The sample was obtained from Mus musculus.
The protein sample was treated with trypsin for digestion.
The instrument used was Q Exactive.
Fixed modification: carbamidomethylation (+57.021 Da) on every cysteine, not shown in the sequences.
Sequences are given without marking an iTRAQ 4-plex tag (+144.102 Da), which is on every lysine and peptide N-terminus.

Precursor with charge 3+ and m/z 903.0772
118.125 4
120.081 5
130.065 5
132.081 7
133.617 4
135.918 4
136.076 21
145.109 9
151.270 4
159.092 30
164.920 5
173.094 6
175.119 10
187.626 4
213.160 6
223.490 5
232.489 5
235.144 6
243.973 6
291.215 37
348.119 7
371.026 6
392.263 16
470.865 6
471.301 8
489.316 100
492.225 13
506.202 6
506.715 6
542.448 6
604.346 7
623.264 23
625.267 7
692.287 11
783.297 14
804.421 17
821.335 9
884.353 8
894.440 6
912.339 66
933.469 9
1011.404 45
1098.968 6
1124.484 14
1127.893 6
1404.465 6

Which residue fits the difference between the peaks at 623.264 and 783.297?
A gap of 160.033 fits cysteine (C) with carbamidomethylation, residue mass 160.031.

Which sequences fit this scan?
MSEMCEVLVYDSWEAEDPTK
Estimated confidence: 99%
Other contenders: -

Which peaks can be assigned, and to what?
136.076 (immonium Y), 145.109 (tag ion), 159.092 (immonium W), 213.160 (VL internal), 291.215 (y1), 392.263 (y2), 471.301 (y3-H2O), 489.316 (y3), 492.225 (b3), 604.346 (y4), 623.264 (b4), 783.297 (b5), 804.421 (y6), 912.339 (b6), 933.469 (y7), 1011.404 (b7), 1124.484 (b8)

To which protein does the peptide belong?
NADH dehydrogenase [ubiquinone] 1 alpha subcomplex subunit 10, mitochondrial (Ndufa10, Q99LC3), residues 249 to 268.

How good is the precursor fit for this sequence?
Error in ppm: -0.3 (calculated m/z 903.0775).

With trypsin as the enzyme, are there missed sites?
Count: 0.